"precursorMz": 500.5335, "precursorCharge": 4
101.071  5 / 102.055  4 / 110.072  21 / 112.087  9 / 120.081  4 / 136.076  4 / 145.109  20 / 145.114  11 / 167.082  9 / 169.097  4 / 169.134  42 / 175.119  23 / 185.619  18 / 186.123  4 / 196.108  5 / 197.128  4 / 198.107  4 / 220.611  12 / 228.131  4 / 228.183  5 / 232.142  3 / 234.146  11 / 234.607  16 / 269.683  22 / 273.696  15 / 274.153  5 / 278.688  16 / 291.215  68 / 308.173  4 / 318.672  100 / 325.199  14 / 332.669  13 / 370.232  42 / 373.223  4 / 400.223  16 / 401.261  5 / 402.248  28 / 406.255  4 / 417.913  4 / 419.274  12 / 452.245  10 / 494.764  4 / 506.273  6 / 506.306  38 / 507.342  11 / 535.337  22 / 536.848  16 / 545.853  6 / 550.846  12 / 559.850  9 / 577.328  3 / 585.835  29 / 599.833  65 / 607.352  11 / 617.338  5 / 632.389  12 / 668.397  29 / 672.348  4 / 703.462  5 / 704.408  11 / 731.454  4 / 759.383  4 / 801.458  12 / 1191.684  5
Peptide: [iTRAQ4plex]-RS[Phospho]PVPARPLPPTSQK[iTRAQ4plex]
Conf.: 99%
Next best: none found
Elemental formula: C80[13C]6H148N25[15N]2O25P
Theoretical neutral mass: 1998.1019 Da
Cleavages seen: 9 of 14
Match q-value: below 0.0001
Measured neutral mass: 1998.105 Da
Explained peaks: 291.215 [y1+], 599.833 [b9++], 169.134 [int. PV-CO], 370.232 [b2-H3PO4+], 506.306 [y3+], 668.397 [y11++], 402.248 [y2-NH3+], 535.337 [int. PARPL], 145.109 [intact tag], 185.619 [b2-H3PO4++], 400.223 [b9+++], 234.607 [b2++], 325.199 [int. PAR], 332.669 [b4++], 801.458 [y6+], 550.846 [b9-H3PO4++], 632.389 [int. PARPLP], 419.274 [y2+], 234.146 [b3-H3PO4++], 704.408 [y5+], 607.352 [y4+], 112.087 [immonium R-NH3], 101.071 [immonium Q], 401.261 [y2-H2O+], 197.128 [int. PV], 186.123 [b2-H3PO4++ 13C], 494.764 [b7++], 169.097 [int. PA]

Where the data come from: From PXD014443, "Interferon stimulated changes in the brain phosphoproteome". The biological material was derived from Mus musculus. The sample: material: primary astrocytes; extract: singly phosphorylated peptides; fraction: 2. The protein sample was treated with trypsin for digestion. The instrument in this experiment was Q Exactive.